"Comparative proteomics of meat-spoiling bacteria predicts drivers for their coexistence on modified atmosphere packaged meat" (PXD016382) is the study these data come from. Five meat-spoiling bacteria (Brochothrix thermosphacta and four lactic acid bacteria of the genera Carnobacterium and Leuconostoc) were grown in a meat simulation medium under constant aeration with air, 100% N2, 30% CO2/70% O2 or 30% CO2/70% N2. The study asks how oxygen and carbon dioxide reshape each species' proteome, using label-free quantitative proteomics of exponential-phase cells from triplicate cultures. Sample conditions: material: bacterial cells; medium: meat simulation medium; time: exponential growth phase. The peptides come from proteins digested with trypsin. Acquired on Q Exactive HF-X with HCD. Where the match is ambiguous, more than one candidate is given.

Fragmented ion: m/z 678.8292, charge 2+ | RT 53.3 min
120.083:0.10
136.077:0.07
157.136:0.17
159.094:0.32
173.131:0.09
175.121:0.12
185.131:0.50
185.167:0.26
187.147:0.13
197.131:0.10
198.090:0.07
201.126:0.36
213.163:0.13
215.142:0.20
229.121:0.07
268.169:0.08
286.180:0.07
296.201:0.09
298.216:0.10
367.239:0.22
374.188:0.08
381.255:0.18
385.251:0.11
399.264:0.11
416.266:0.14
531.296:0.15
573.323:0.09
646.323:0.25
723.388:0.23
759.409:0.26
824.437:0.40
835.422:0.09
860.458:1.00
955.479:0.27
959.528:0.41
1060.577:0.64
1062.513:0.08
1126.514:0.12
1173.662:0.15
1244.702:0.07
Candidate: GSAWMTGGSIFSR (90%)
Modified residues: none
Calculated mass: 1355.6292 Da
Matched intensity: 19%
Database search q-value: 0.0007
Source protein: Polysaccharide biosynthesis protein (RAK27_15435, A0AAW9JU13)
Position in protein: 26-38
Order not fixed by the main ion series: G1-W4, G7-S12
Identified fragments:
175.121 → y1+ +R
723.388 → y7+
824.437 → y8+ +T
955.479 → y9+ +M
198.090 → b3-H2O+
120.083 → immonium F
159.094 → immonium W